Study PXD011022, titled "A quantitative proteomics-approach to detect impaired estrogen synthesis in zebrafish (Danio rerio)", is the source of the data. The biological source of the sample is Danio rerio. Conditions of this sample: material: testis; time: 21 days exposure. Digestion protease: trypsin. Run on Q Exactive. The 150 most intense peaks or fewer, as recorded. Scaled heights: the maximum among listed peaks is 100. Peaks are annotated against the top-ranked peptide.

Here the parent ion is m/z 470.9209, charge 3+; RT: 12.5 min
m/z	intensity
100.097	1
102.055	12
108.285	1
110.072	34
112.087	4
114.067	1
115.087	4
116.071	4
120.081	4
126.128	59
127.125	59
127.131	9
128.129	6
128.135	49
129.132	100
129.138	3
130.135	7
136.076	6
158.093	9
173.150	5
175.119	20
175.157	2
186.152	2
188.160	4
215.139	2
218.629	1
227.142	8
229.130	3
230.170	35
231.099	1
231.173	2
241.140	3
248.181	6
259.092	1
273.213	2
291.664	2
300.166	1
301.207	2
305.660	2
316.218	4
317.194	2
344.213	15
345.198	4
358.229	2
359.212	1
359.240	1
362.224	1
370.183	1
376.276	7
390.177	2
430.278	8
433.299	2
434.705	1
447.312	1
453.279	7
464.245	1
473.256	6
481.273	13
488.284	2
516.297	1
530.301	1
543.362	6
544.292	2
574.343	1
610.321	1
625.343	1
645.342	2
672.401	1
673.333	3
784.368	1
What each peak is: 102.055 E immonium, 110.072 H immonium, 112.087 R-17 immonium, 126.128 tag reporter, 127.125 tag reporter, 127.131 tag reporter, 128.129 tag reporter, 128.135 tag reporter, 129.132 tag reporter, 129.138 tag reporter, 130.135 tag reporter, 158.093 y1-17, 175.119 y1, 229.130 y2-17, 230.170 tag ion, 231.099 int. EE-28, 231.173 tag ion M+1, 241.140 b2(2+), 259.092 int. EE, 300.166 y3-17, 305.660 b3(2+), 316.218 a1, 317.194 y3, 344.213 b1, 370.183 b4(2+), 430.278 y4, 434.705 b5(2+), 453.279 a2, 464.245 b2-17, 481.273 b2, 543.362 y5, 610.321 b3, 672.401 y6
Proposed peptide: [+229.1629]-NHEEELLAAR
Match probability: 99%
Precursor mass error: -4.0 ppm
Bonds covered: 8 of 9
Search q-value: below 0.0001